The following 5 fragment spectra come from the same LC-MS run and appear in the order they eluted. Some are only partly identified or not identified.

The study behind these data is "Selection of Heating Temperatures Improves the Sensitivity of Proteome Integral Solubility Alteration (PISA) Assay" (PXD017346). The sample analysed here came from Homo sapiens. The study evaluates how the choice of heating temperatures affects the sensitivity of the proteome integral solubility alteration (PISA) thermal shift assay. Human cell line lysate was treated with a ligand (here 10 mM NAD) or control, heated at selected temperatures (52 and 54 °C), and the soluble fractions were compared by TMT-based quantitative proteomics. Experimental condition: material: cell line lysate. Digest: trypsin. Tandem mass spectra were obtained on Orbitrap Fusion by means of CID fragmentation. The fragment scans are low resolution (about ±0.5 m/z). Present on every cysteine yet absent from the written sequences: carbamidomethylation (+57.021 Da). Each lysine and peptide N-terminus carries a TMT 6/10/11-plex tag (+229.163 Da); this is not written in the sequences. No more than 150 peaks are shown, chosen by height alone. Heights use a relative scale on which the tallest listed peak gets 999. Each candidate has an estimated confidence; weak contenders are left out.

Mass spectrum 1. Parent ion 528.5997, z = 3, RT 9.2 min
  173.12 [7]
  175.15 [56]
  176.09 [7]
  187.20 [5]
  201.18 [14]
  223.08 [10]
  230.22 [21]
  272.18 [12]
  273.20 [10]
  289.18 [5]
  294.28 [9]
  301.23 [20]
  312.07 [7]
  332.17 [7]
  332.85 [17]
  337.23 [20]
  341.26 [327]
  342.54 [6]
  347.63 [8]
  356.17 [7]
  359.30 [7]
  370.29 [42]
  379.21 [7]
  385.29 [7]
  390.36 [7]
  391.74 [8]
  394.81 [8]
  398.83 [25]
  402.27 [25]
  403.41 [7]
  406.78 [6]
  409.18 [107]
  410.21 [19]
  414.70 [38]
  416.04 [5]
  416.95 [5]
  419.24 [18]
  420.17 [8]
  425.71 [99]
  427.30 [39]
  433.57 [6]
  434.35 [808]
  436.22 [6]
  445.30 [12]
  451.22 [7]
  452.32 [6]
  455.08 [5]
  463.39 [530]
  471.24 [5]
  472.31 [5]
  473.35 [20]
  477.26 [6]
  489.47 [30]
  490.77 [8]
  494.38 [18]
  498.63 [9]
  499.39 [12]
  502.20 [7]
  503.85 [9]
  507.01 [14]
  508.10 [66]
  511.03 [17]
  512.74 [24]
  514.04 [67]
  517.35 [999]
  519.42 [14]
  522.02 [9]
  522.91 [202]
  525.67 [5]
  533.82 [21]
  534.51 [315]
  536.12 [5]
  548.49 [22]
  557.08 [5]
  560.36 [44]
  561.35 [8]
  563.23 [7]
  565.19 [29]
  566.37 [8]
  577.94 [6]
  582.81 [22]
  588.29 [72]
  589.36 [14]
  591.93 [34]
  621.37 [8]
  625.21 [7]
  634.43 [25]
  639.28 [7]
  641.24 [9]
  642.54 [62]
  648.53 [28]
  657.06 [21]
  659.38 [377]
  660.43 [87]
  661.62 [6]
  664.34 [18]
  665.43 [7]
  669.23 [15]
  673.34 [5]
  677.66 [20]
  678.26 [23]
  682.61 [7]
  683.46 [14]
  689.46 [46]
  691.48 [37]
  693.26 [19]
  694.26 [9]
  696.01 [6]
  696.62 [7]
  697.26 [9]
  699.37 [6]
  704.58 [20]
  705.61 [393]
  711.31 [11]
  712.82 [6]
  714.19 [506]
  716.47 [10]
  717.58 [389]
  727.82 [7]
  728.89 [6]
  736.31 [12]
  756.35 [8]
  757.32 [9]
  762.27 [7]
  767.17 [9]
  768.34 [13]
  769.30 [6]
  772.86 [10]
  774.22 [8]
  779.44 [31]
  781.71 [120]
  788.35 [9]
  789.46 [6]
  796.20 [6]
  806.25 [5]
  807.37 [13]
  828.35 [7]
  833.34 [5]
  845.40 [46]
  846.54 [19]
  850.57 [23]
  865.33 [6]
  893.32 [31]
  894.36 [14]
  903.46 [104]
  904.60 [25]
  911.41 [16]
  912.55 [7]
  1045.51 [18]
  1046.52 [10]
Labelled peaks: nothing assigned
Plausible peptides: no reliable match

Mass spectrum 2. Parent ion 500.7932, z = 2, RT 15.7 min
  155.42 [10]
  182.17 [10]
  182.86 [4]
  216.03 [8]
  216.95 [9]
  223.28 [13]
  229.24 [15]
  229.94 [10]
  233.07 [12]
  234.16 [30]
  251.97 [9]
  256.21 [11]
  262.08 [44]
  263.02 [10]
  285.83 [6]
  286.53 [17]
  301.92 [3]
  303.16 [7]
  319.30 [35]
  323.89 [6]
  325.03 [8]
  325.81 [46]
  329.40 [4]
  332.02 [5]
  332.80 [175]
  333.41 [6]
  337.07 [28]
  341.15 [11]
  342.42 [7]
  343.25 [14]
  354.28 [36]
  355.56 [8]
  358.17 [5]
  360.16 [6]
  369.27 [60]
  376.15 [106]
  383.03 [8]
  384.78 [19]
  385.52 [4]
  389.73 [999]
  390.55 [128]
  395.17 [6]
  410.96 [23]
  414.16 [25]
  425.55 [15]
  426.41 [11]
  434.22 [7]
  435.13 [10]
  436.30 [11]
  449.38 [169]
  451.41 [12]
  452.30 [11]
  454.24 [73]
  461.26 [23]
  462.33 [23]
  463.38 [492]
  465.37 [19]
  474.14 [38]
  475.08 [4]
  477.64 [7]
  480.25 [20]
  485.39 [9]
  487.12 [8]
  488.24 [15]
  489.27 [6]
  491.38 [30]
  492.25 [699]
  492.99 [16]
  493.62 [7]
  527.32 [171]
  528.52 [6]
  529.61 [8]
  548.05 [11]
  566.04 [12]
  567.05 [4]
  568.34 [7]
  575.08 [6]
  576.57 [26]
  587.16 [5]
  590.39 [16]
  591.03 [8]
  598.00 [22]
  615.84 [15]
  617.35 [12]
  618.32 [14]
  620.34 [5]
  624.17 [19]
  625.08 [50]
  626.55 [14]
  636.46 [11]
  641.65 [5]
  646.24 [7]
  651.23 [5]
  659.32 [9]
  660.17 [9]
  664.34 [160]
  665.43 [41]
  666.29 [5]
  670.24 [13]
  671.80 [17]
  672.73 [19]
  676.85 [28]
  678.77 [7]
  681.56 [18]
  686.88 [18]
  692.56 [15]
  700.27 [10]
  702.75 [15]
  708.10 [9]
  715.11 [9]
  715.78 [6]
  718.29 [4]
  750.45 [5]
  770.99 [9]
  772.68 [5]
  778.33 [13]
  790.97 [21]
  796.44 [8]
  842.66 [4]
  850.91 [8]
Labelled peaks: y3 +NFG at 337.07, y4 +H at 474.14, b2 +LA at 414.16, b3 +L at 527.32, b4 +H at 664.34, b4++ at 332.80, b5++ +N at 389.73, b6++ +F at 463.38, y4 13C at 475.08, b3 13C at 528.52, b4 13C at 665.43
Plausible peptides:
* LALHNFG | 70%

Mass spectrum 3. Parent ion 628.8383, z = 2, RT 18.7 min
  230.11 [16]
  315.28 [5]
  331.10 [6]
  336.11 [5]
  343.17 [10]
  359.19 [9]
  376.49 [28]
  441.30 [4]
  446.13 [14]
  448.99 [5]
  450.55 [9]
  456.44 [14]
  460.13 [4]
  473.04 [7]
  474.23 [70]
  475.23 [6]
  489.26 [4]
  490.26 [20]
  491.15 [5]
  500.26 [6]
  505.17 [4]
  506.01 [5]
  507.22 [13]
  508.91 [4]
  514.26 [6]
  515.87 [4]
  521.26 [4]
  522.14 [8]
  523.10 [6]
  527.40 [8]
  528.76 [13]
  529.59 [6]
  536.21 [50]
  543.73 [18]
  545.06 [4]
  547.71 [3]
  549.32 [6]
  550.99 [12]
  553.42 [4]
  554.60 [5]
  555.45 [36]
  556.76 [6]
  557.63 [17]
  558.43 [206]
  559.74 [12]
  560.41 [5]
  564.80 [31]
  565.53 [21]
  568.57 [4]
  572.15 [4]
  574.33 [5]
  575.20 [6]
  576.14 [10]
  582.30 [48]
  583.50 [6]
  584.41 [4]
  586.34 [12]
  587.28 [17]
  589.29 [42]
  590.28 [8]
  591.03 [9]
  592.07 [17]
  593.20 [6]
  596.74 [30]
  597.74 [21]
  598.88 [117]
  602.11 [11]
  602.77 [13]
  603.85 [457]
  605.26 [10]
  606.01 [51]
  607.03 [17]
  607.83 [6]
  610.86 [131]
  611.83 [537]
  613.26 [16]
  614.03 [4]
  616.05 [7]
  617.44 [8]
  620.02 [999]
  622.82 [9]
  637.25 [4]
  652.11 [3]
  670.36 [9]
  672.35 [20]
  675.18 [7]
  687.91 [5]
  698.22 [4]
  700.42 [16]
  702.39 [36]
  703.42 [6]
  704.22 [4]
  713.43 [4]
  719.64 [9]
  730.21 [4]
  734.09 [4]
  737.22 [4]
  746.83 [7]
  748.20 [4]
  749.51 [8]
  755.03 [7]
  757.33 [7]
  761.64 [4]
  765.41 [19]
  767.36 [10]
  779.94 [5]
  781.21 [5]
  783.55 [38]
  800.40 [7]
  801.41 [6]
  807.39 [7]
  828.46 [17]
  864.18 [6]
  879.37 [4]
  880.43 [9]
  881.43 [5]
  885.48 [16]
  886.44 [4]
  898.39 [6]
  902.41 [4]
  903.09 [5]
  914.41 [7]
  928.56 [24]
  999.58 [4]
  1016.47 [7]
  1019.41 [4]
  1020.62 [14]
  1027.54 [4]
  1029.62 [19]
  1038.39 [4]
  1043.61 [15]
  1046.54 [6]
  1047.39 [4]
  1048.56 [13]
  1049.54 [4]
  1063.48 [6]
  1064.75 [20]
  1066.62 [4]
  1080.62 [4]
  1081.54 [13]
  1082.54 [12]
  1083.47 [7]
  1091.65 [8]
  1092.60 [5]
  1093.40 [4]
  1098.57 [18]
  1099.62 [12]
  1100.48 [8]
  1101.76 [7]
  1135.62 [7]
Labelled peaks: nothing assigned
Plausible peptides: not identified

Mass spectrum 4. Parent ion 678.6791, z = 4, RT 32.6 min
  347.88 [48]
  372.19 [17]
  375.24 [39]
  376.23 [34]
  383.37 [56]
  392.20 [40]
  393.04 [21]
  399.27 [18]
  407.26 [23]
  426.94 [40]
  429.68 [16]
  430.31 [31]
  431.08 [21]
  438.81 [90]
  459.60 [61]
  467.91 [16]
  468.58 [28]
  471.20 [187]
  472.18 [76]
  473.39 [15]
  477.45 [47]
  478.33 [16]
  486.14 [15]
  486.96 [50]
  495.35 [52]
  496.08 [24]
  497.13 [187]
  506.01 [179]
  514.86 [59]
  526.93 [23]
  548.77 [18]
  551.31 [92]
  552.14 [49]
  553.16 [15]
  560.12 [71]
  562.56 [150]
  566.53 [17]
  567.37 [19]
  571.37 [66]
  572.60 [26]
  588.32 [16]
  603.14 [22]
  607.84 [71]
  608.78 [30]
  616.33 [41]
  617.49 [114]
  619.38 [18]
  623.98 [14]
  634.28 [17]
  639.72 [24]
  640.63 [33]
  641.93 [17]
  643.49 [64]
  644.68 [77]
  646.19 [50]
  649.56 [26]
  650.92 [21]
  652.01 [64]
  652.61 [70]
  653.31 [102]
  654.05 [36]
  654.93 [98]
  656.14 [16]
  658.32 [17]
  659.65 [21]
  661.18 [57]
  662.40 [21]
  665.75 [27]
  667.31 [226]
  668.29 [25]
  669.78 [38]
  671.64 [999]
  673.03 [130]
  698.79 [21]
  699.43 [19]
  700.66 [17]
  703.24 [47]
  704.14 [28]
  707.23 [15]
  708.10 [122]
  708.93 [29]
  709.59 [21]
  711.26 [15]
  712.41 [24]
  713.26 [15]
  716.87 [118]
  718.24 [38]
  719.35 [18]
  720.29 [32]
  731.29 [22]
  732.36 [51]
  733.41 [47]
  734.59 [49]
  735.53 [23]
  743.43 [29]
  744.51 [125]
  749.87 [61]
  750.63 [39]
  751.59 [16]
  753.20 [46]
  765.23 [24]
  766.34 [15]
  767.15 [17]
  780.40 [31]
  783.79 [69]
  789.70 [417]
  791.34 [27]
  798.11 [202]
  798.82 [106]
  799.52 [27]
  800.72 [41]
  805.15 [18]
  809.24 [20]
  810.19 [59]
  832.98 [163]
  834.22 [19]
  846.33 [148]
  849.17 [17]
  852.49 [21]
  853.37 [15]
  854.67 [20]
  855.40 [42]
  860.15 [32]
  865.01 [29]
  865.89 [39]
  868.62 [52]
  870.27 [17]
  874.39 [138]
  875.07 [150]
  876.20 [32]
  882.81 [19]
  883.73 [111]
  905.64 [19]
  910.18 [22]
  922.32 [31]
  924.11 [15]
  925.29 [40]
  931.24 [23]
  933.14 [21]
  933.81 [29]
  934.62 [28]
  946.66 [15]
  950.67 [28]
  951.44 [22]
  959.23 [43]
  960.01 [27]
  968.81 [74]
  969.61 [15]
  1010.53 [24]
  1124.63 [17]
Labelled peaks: nothing assigned
Plausible peptides: no confident match

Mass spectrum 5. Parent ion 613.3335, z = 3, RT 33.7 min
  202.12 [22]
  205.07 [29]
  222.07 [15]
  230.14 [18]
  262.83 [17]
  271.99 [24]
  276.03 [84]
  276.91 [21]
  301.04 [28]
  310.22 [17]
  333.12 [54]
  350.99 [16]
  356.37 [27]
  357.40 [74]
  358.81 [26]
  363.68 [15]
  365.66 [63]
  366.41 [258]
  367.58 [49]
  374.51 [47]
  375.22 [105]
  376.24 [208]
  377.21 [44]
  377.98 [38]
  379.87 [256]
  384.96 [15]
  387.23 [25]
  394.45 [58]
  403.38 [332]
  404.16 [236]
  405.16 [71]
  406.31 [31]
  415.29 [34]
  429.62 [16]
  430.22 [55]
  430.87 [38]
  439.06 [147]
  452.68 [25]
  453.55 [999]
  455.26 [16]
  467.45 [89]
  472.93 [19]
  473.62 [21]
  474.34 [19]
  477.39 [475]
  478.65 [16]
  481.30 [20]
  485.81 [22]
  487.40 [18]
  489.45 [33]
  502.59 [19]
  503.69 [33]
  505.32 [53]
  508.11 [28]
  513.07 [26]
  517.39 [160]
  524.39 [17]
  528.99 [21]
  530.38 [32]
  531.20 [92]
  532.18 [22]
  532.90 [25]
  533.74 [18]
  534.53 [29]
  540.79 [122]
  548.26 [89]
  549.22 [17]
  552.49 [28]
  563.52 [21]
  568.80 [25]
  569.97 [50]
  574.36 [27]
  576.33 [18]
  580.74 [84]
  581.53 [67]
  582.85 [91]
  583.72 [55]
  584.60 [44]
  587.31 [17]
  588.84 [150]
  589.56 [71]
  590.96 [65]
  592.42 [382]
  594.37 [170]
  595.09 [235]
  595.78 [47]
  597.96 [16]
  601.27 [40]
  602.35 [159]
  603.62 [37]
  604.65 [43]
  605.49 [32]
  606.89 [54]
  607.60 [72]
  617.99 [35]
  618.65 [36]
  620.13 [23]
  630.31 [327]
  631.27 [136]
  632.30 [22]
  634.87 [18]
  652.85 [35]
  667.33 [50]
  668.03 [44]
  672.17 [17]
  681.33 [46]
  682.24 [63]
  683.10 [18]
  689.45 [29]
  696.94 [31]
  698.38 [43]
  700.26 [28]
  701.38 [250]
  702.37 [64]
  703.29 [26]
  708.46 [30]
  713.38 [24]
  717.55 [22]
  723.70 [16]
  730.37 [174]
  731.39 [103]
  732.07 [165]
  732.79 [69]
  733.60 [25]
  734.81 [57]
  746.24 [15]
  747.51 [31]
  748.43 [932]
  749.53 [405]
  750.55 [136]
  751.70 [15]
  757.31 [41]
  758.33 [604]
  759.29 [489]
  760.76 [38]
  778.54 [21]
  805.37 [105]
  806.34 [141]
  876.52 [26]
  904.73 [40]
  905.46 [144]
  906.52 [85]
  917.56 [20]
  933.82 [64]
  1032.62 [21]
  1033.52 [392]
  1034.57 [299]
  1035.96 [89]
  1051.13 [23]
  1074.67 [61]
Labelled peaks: nothing assigned
Plausible peptides: no reliable match